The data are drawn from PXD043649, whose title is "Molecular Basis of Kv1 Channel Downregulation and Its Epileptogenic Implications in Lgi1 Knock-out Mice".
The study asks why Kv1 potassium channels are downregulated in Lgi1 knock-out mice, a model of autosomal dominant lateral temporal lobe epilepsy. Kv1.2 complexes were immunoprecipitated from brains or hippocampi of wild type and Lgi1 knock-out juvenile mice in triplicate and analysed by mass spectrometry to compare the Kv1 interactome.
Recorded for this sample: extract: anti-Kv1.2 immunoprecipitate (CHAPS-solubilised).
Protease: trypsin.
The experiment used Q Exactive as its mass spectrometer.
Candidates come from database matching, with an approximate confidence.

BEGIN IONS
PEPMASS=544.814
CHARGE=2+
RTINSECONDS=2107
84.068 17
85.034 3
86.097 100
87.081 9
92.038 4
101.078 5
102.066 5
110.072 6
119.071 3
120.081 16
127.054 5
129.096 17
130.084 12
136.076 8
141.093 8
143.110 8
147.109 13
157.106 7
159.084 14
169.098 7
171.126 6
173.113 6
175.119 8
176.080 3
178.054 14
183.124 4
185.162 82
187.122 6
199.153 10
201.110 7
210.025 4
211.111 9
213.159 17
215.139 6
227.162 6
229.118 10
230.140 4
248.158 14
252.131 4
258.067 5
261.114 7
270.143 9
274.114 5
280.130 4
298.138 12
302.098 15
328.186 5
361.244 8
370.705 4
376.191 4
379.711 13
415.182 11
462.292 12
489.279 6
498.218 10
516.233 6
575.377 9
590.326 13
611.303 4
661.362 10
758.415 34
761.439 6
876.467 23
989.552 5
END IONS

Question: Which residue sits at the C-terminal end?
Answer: Lysine, symbol K.

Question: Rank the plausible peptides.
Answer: VLDE[+57.0215]LTLTK (fairly high)

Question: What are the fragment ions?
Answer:
| m/z | ion |
|---|---|
| 248.158 | y2 |
| 361.244 | y3 |
| 462.292 | y4 |
| 575.377 | y5 |
| 761.439 | y6 |
| 876.467 | y7 |
| 989.552 | y8 |
| 213.159 | b2 |
| 328.186 | b3 |
| 130.084 | y1-NH3 |
| 185.162 | a2 |
| 215.139 | int. LT |
| 229.118 | int. LD |
| 302.098 | int. DE[+57.0215] |
| 415.182 | int. LDE[+57.0215] |
| 516.233 | int. DE[+57.0215]LT |
| 86.097 | imm. L/I |

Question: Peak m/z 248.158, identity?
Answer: The ion at m/z 248.158 is y2, corresponding to the last 2 residues (TK), charge 1+.